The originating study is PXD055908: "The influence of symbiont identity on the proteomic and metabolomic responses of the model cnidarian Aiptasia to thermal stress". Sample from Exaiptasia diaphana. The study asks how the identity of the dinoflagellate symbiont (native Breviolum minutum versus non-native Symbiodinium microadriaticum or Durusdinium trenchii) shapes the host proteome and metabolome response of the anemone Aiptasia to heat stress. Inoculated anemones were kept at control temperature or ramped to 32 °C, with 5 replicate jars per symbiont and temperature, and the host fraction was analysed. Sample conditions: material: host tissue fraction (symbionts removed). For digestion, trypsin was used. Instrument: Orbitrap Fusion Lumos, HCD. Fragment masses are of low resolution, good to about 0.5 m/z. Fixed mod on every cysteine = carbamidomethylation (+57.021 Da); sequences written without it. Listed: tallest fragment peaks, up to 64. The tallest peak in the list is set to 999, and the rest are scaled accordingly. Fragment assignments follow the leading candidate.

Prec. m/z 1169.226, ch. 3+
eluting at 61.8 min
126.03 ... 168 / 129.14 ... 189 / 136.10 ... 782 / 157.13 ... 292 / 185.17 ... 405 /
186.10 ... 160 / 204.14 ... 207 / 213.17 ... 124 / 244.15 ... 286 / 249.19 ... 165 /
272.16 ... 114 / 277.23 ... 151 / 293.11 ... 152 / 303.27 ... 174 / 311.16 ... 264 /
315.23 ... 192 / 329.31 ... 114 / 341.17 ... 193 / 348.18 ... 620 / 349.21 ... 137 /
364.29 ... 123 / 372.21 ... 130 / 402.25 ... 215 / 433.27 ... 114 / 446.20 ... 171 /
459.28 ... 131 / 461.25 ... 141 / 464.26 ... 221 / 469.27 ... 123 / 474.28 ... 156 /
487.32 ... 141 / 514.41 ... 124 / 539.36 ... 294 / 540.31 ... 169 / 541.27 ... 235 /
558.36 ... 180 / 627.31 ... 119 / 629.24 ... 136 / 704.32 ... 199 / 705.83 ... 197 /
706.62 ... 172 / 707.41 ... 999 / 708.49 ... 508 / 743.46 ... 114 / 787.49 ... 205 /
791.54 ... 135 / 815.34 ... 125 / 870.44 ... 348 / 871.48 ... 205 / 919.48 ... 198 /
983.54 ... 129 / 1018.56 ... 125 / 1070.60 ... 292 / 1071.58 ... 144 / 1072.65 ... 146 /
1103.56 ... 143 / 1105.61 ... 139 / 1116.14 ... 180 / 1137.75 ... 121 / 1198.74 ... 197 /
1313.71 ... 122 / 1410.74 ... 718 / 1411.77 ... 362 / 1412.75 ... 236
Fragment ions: {"y2 +PK": 244.15, "y3 +A": 315.23, "y4 +S": 402.25, "y5 +H": 539.36, "y7 +PA": 707.41, "y8 +Y": 870.44, "y9 +L": 983.54, "y10 +S": 1070.60, "y11 +Q": 1198.74, "y12 +D": 1313.71, "y13 +P": 1410.74, "y14++ +Y": 787.49, "y21++": 1116.14, "b2 +AI": 185.17, "b3 +Y": 348.18, "b4 +L": 461.25, "b7 +SGW": 791.54, "b8 +Q": 919.48, "b9 +V": 1018.56, "y1-H2O": 129.14, "a2": 157.13, "a4": 433.27, "imm. Y": 136.10, "y7 isotope": 708.49, "y8 isotope": 871.48, "y13 isotope": 1411.77}
Peptide candidates: {"AIYLSGWQVAADANDAGQTYPDQSLYPAHSAPK": "almost certain"}
PTMs: none
Protein: isocitrate lyase (A0A913XJH8)
Position in protein: 77-109
Taxon: Exaiptasia diaphana
Observed mass: 3504.656 Da